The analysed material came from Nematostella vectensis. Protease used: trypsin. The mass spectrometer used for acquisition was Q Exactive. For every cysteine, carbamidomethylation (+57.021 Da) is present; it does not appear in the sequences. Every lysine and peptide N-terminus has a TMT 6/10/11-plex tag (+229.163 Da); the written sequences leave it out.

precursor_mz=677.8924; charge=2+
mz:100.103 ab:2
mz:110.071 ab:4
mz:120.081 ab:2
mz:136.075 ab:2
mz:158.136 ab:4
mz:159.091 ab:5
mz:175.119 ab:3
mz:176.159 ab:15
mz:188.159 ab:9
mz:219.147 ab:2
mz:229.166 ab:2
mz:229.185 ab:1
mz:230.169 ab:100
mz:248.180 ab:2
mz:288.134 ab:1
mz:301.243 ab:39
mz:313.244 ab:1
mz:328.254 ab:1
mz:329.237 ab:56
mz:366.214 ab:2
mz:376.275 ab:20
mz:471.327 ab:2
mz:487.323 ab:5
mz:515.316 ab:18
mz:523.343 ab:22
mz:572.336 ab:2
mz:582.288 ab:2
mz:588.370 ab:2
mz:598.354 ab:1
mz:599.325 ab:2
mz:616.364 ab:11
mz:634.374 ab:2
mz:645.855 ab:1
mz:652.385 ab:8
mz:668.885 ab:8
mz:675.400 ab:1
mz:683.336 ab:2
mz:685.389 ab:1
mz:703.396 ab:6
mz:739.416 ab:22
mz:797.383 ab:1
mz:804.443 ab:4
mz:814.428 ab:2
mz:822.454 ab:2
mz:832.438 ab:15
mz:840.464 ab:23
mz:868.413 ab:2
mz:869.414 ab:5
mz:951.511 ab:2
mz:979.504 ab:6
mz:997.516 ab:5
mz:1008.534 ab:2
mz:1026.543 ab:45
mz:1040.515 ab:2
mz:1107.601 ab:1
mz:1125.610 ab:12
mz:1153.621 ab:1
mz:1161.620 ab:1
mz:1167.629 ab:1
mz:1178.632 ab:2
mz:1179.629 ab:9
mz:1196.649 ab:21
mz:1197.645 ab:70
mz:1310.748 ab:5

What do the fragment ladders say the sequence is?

The precursor at m/z 677.8924, charge 2+, has a neutral mass of 1353.770 Da.

y-ion ladder, read starting at the C-terminus, from H2O plus a proton (19.018):
y1 376.275: +357.257 = K(+229.16)
y2 523.343: +147.068 = F
y3 652.385: +129.042 = E
y4 739.416: +87.031 = S
y5 840.464: +101.048 = T
y6 1026.543: +186.079 = W
End of the y ladder to MH+: 328.23 = V with the terminal +229.16

Reading the b ions from the N-terminus, with a proton (1.007) as the start:
b1 329.237: +328.230 = V with the terminal +229.16
b2 515.316: +186.079 = W
b3 616.364: +101.048 = T
b4 703.396: +87.032 = S
b5 832.438: +129.042 = E
b6 979.504: +147.066 = F
Interval from the last b ion to the full peptide (MH+ less H2O): 357.26 = K(+229.16)

The matched peptide reads VWTSEFK and has a calculated mass of 1353.770 Da.

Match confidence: almost certain, 99%
Matched peaks: y1 (376.275), y2 (523.343), y3 (652.385), y4 (739.416), y5 (840.464), y6 (1026.543), b1 (329.237), b2 (515.316), b3 (616.364), b4 (703.396), b5 (832.438), b6 (979.504), y3-18 (634.374), y5-18 (822.454), y6-18 (1008.534), b3-18 (598.354), b4-18 (685.389), b5-18 (814.428), a1 (301.243), a2 (487.323), a3 (588.370), a4 (675.400), a5 (804.443), a6 (951.511), p-18^2+ (668.885), WT internal (288.134), imm(F) (120.081), imm(W) (159.091), cleaved tag (230.169)